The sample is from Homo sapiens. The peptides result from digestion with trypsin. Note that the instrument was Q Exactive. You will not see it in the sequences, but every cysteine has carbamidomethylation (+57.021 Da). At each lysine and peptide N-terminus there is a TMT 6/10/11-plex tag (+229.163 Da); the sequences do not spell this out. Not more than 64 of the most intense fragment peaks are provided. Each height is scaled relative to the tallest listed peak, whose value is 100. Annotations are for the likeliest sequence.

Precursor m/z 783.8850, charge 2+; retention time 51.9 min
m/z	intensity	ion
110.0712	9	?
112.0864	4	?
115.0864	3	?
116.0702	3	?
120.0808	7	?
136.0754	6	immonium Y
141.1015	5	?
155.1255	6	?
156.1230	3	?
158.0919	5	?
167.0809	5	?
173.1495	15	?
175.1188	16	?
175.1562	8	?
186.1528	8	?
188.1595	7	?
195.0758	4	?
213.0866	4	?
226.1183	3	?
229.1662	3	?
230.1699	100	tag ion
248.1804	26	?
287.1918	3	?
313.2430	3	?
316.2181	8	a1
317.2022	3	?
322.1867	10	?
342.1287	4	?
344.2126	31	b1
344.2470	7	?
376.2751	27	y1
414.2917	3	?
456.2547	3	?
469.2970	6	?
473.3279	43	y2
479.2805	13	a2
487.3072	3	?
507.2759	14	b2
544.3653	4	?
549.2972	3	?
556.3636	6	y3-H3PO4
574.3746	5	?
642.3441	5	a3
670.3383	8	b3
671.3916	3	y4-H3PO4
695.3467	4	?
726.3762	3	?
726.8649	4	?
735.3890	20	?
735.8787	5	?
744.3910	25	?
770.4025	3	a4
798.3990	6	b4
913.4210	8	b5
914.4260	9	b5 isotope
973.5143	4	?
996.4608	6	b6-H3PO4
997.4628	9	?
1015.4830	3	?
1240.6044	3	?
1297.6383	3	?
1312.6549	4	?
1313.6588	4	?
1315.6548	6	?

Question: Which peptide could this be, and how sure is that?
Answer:
1) NYYQDT[Phospho]PK, probability 99%